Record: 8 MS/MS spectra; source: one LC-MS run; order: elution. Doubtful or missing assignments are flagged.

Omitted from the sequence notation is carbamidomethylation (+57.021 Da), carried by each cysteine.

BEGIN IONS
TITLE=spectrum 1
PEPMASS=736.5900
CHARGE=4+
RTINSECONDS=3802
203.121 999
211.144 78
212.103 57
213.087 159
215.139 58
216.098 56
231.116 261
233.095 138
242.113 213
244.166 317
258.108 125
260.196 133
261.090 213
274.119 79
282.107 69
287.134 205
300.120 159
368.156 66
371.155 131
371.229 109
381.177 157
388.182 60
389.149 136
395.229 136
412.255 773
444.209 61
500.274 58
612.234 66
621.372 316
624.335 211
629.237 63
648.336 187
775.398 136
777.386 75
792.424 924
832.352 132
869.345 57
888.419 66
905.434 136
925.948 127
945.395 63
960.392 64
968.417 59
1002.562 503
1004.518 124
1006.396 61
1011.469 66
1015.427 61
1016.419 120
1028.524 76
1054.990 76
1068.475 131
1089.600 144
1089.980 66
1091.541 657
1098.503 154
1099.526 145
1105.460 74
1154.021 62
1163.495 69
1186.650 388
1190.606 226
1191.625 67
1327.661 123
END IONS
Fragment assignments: y2 at 260.196, y5 at 648.336, y6 at 777.386, y7 at 905.434, y8 at 1004.518, y9 at 1091.541, y10 at 1190.606, y11 at 1327.661, y17^2 at 1011.469, y18^2 at 1054.990, y19^2 at 1098.503, b2 at 231.116, y3-H2O at 371.229, y4-NH3 at 500.274, y7-NH3 at 888.419, y19-NH3^2 at 1089.980, y20-NH3^2 at 1154.021, b10-H2O at 960.392, a2 at 203.121, internal-SAQ at 287.134, internal-TSAQ at 388.182, internal-QEM at 389.149, internal-SVQE at 444.209
Assignment: VMETSAQSSGDHQEQHVSVQEMQELK as its M+1 isotope
Certainty: 90%
Other candidates: none
Intensity explained: 37%
Source protein: Nucleoprotein TPR (TPR, P12270)
Observed mass: 2942.331 Da (M+1 peak)

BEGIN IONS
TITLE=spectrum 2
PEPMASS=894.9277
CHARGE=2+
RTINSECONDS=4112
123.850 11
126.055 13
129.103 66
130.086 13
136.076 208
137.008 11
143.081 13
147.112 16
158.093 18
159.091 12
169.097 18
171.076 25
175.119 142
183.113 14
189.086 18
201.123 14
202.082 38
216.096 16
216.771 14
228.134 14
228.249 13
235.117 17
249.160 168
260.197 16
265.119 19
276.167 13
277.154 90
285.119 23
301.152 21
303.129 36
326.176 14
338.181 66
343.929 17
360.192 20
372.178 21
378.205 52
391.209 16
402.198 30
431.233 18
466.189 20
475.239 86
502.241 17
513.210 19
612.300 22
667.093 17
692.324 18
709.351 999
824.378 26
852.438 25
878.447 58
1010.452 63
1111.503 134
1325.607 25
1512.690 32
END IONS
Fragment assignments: y1 at 175.119, y2 at 338.181, y3 at 475.239, y4 at 612.300, y5 at 709.351, y6 at 824.378, y7 at 1010.452, y8 at 1111.503, y12 at 1512.690, b2 at 277.154, b3 at 378.205, y1-NH3 at 158.093, y5-NH3 at 692.324, b3-H2O at 360.192, a2 at 249.160, internal-TS-H2O at 171.076, internal-VT-H2O at 183.113, internal-TS at 189.086, internal-VT at 201.123, internal-SN at 202.082, internal-PH at 235.117, internal-YT at 265.119, internal-TSN-H2O at 285.119, internal-SNV at 301.152, internal-TSN at 303.129, internal-PHH at 372.178, internal-TSNV at 402.198, internal-YTSN at 466.189, Y immonium at 136.076, W immonium at 159.091
Assignment: LYTSNVTWDPHHYR
Certainty: 99%
Other candidates: none
Intensity explained: 84%
Source protein: Nitric oxide synthase, inducible (NOS2, P35228)
Observed mass: 1787.841 Da

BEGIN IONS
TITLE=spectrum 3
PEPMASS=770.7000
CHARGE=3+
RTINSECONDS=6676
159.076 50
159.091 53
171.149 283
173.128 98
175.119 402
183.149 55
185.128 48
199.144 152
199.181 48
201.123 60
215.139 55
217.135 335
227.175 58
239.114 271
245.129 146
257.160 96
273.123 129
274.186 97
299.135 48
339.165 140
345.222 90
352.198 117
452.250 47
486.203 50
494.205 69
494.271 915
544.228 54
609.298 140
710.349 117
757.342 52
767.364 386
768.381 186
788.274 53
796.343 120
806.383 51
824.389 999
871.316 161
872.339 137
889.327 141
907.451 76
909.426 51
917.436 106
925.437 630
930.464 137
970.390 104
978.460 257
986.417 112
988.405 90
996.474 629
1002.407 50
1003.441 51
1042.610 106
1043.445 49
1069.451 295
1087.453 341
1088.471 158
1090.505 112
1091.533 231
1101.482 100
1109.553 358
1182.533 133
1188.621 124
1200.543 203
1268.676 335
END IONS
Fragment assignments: y1 at 175.119, y2 at 274.186, y4 at 494.271, y5 at 609.298, y6 at 710.349, y7 at 767.364, y8 at 824.389, y9 at 925.437, y10 at 996.474, y11 at 1109.553, b2 at 199.144, b6 at 757.342, b8 at 986.417, b9 at 1087.453, b9^2 at 544.228, b10 at 1200.543, y2-NH3 at 257.160, y8-H2O at 806.383, y10-H2O at 978.460, b9-H2O at 1069.451, b10-H2O at 1182.533, a2 at 171.149, internal-TG at 159.076, internal-LA at 185.128, internal-LL-CO at 199.181, internal-TL at 215.139, internal-LL at 227.175
Assignment: VVCFNHDNTLLATGGTDGYVR as its M+1 isotope
Certainty: 90%
Other candidates: none
Intensity explained: 61%
Source protein: Guanine nucleotide-exchange factor SEC12 (PREB, Q9HCU5)
Observed mass: 2309.078 Da (M+1 peak)

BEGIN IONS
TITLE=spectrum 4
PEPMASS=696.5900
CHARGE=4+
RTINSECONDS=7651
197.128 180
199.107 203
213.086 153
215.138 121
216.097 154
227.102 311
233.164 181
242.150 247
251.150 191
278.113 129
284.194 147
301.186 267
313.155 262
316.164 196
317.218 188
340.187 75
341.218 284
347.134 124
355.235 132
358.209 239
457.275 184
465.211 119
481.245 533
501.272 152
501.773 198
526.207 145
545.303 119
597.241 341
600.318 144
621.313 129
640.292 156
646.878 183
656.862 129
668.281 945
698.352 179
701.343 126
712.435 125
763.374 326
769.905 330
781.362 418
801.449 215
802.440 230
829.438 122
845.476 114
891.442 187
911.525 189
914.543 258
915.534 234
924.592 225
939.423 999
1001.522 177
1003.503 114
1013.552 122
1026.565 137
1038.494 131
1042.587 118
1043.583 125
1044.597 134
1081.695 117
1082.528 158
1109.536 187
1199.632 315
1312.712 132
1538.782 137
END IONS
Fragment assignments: y3 at 301.186, y4 at 358.209, y5 at 457.275, y7 at 701.343, y8 at 829.438, y10 at 1013.552, y12 at 1199.632, y12^2 at 600.318, y13 at 1312.712, y13^2 at 656.862, y15 at 1538.782, y15^2 at 769.905, y17^2 at 891.442, b2 at 251.150, b4 at 526.207, b5 at 597.241, b6 at 668.281, b7 at 781.362, internal-PEI at 340.187
Assignment: HIDCAAIYGNEPEIGEALKEDVGPGK as its M+1 isotope
Certainty: 90%
Other candidates: none
Intensity explained: 33%
Source protein: Aldo-keto reductase family 1 member A1 (AKR1A1, P14550)
Observed mass: 2782.331 Da (M+1 peak)

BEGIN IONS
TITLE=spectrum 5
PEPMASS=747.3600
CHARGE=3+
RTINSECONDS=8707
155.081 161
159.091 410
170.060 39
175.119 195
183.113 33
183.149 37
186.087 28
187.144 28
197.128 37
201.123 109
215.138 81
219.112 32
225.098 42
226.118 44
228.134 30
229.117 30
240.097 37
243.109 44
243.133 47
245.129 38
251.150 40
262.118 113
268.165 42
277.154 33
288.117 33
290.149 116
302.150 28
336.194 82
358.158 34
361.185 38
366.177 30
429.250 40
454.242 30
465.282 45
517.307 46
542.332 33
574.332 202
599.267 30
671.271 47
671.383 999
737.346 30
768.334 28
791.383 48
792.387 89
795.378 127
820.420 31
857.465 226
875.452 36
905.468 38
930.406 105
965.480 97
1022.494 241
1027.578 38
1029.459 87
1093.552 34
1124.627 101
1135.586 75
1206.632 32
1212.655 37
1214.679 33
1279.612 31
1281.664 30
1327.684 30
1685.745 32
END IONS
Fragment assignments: y1 at 175.119, y5 at 517.307, y6 at 574.332, y7 at 671.383, y7^2 at 336.194, y8 at 857.465, y10 at 1027.578, y11 at 1124.627, b2 at 243.109, b6 at 671.271, y4-NH3 at 429.250, b2-H2O at 225.098, internal-PG at 155.081, internal-GQ at 186.087, internal-TI-CO at 187.144, internal-TI-H2O at 197.128, internal-TI at 215.138, internal-PGA at 226.118, internal-LE at 243.133, internal-PGL at 268.165, internal-LED at 358.158, internal-PGLW at 454.242, W immonium at 159.091
Assignment: NQQDGQLEDSPGLWPGAGTIR as its M+1 isotope
Certainty: 85%
Other candidates: none
Intensity explained: 58%
Source protein: Mannose-1-phosphate guanylyltransferase regulatory subunit alpha (GMPPA, Q96IJ6)
Observed mass: 2239.058 Da (M+1 peak)

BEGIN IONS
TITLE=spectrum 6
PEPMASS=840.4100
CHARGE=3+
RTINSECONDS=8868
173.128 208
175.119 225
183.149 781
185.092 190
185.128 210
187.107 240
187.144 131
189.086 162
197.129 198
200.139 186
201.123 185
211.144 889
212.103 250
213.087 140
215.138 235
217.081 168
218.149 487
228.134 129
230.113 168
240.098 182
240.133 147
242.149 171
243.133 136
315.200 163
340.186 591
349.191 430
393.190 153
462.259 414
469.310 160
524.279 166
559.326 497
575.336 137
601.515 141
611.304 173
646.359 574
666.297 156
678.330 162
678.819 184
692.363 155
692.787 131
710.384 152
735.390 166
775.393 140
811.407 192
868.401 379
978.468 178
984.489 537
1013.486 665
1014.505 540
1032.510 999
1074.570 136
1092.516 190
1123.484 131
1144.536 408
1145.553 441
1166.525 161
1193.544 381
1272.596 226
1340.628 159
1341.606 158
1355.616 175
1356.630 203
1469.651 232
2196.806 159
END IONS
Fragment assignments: y2 at 218.149, y3 at 349.191, y5 at 559.326, y6 at 646.359, y7 at 775.393, y9 at 1032.510, b2 at 187.107, b5 at 524.279, b6 at 611.304, b7 at 710.384, b10 at 1013.486, b11 at 1144.536, b12 at 1272.596, y2-H2O at 200.139, y2-NH3 at 201.123, y9-H2O at 1014.505, b7-H2O at 692.363, b13-H2O at 1355.616, b13-NH3 at 1356.630, b13-NH3^2 at 678.819
Assignment: SVISHSVTSDMQTIEQESPIMAK as its M+1 isotope
Certainty: 90%
Other candidates: none
Intensity explained: 39%
Source protein: ADP-ribosylation factor GTPase-activating protein 3 (ARFGAP3, Q9NP61)
Observed mass: 2518.208 Da (M+1 peak)

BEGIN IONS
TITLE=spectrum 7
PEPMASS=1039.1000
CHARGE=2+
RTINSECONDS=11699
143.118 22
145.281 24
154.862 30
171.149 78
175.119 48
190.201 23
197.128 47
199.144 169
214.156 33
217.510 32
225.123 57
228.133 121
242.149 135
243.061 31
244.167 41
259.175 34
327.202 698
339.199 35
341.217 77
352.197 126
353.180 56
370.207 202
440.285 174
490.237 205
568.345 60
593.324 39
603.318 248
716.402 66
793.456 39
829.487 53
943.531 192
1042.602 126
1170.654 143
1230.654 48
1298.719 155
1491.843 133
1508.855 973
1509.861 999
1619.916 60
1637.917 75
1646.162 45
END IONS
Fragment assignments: y1 at 175.119, y4 at 490.237, y5 at 603.318, y6 at 716.402, y7 at 829.487, y8 at 943.531, y9 at 1042.602, y10 at 1170.654, y11 at 1298.719, y13 at 1508.855, b2 at 199.144, b3 at 327.202, b4 at 440.285, b5 at 568.345, y13-NH3 at 1491.843, a2 at 171.149, internal-QL-CO at 214.156, internal-VQ at 228.133, internal-QL at 242.149, internal-VQL at 341.217, internal-QLQ at 370.207, y13 M+1 at 1509.861
Assignment: VVQLQPLQQVNLILSNNR as its M+1 isotope
Certainty: 90%
Other candidates: none
Intensity explained: 85%
Source protein: Dual oxidase 2 (DUOX2, Q9NRD8)
Observed mass: 2076.185 Da (M+1 peak)

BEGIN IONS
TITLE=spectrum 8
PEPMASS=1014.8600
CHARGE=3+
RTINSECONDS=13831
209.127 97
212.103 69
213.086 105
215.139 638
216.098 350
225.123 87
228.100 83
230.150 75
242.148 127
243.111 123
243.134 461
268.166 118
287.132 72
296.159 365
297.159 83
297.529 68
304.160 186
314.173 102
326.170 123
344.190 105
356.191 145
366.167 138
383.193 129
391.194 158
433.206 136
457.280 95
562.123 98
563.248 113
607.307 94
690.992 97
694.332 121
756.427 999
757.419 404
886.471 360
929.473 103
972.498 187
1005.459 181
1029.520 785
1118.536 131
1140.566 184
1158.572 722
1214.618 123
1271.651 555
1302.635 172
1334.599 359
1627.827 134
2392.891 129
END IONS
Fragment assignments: y2 at 304.160, y3 at 433.206, y8 at 972.498, y9 at 1029.520, y10 at 1158.572, y11 at 1271.651, b7 at 756.427, b13 at 1302.635, y2-NH3 at 287.132, y10-H2O at 1140.566, b3-H2O at 297.159, b12-H2O^2 at 607.307, internal-TI at 215.139, internal-NT at 216.098, internal-IE-H2O at 225.123, internal-LQ at 242.148, internal-QN at 243.111, internal-IE at 243.134, internal-LQN at 356.191
Assignment: KADLNTITESSAALQNLIEGSEPILEER as its M+1 isotope
Certainty: 45%
Other candidates: KADLNTITESSAALQ[Deamidated]NLIEGSEPILEER, 25%; KADLNTITESSAALQN[Deamidated]LIEGSEPILEER, 20%
Source protein: Utrophin (UTRN, P46939)
Observed mass: 3041.558 Da (M+1 peak)

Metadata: The sample is from Homo sapiens. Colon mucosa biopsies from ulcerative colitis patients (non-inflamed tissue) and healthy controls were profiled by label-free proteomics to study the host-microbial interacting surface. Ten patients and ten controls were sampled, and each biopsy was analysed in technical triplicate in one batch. Sample conditions: material: colon mucosa biopsy (sigmoid); clinical group: ulcerative colitis (non-inflamed tissue); method: nanoLC C18, Q Exactive Plus, positive DDA, label-free. The proteins underwent trypsin digestion. The fragments were produced by HCD.